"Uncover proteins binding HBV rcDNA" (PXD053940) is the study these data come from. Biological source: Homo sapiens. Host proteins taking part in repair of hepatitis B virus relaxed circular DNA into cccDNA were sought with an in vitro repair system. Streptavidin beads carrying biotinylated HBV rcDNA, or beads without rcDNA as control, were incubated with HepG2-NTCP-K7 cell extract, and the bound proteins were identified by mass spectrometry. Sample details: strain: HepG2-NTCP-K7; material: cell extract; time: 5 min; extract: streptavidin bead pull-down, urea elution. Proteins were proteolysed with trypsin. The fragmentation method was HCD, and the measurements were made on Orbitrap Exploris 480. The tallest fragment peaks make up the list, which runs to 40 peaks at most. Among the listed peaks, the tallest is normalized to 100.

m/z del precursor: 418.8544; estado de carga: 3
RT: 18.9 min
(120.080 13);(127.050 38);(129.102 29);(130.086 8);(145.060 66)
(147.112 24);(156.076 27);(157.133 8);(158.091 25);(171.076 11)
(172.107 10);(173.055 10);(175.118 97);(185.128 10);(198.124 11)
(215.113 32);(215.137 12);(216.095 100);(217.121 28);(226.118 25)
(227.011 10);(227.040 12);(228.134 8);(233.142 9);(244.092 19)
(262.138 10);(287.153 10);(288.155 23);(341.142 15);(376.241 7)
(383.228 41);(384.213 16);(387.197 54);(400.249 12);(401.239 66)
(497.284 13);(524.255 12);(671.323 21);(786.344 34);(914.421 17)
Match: [+57.0215]-DAPQDFHPDR
Posterior probability: 85%
PTMs: carbamidomethylation on the N-terminus; Elemental formula: C53H75N17O19; Calculated mass: 1253.5425 Da; From protein: Filamin-A (FLNA, P21333); Protein positions: 665-674
Peak labels: imm F 120.080, a1 145.060, y1-NH3 158.091, b1 173.055, y1 175.118, internal PQ-CO 198.124, a2 216.095, internal PQ 226.118, b2 244.092, b3 341.142, y3 387.197, y4 524.255, y5 671.323, y6 786.344